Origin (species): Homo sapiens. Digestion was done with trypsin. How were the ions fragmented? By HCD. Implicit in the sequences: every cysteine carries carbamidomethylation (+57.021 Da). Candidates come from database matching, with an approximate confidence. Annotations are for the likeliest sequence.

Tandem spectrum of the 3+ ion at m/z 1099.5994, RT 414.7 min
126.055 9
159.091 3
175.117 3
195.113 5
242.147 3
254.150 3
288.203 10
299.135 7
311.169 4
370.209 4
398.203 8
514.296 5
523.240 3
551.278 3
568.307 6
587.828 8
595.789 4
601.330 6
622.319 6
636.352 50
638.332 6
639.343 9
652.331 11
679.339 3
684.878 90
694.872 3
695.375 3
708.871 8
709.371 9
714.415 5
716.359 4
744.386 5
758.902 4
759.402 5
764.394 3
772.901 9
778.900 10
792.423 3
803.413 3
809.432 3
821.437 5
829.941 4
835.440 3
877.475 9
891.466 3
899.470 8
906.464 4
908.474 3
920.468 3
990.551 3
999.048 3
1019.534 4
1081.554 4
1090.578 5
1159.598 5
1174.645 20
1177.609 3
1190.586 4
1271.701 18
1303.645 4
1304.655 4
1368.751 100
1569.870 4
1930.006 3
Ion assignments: 159.09 immonium W | 175.12 y1 | 195.11 int(PP) | 242.15 b3 | 288.20 y2 | 299.14 int(PSN) | 398.20 int(PSNV) | 514.30 y4 | 568.31 int(PSNVGL) | 587.83 y10 2+ | 601.33 y5 | 622.32 b7-NH3 | 636.35 y11 2+ | 639.34 b7 | 679.34 b8-NH3 | 684.88 y12 2+ | 714.42 y6 | 716.36 b15 2+ | 764.39 b16-NH3 2+ | 772.90 b16 2+ | 792.42 b9-NH3 | 877.48 y7 | 899.47 b19-H2O 2+ | 908.47 b19 2+ | 990.55 y8 | 1174.65 y10 | 1271.70 y11 | 1368.75 y12
Match: AGLPSNVGLWGHQGGILASLPPPSLYLSPELR
Estimated probability: 90%
Formula: C152H238N40O42
Theoretical neutral mass: 3295.7717 Da
Share of listed intensity explained: 71%
Cleavages seen: 15 of 31
Protein: Uncharacterized protein SPEM2 (SPEM2, Q0P670)
Location: 210-241
Observed mass: 3295.776 Da